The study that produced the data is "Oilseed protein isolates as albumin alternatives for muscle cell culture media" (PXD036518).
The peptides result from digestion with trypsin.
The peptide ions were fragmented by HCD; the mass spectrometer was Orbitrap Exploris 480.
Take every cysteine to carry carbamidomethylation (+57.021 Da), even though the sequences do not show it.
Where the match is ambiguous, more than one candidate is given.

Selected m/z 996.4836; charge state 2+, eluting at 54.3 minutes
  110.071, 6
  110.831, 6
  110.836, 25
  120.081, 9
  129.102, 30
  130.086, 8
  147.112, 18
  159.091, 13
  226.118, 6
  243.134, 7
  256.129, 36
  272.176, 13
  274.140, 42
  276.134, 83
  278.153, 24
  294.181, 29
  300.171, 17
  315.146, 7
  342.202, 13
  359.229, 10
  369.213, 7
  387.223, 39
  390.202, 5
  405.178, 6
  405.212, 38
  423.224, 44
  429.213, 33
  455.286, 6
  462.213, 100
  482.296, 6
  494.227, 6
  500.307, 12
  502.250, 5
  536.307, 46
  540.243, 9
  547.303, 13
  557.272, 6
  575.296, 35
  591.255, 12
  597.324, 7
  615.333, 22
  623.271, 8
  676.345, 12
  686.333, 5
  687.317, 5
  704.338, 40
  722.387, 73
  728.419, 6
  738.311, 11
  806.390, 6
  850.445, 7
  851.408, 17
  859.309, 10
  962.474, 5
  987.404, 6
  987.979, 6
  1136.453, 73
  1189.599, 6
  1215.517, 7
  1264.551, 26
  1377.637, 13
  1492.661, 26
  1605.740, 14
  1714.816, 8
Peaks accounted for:
147.112 → y1 +K
278.153 → y2 +M
494.227 → y4 +TD
623.271 → y5 +E
1136.453 → y9
1264.551 → y10 +K
1377.637 → y11 +I
1492.661 → y12 +D
1605.740 → y13 +I
274.140 → b3 +SSV
387.223 → b4 +L
500.307 → b5 +I
615.333 → b6 +D
728.419 → b7 +I
1714.816 → b15
129.102 → y1-H2O
130.086 → y1-NH3
851.408 → y14-NH3++
256.129 → b3-H2O
369.213 → b4-H2O
482.296 → b5-H2O
597.324 → b6-H2O
676.345 → b12-H2O++
359.229 → a4
987.979 → precursor-NH3++
342.202 → int(LID)
455.286 → int(LIDI)
159.091 → imm. W
Putative peptide: SSVLIDIKPWDDETDMK [moderate, 70%] / SSVLLDIKPWDDETDMK [very low, 30%]
These differ only by I and L, which have the same mass.
Observed mass: 1990.953 Da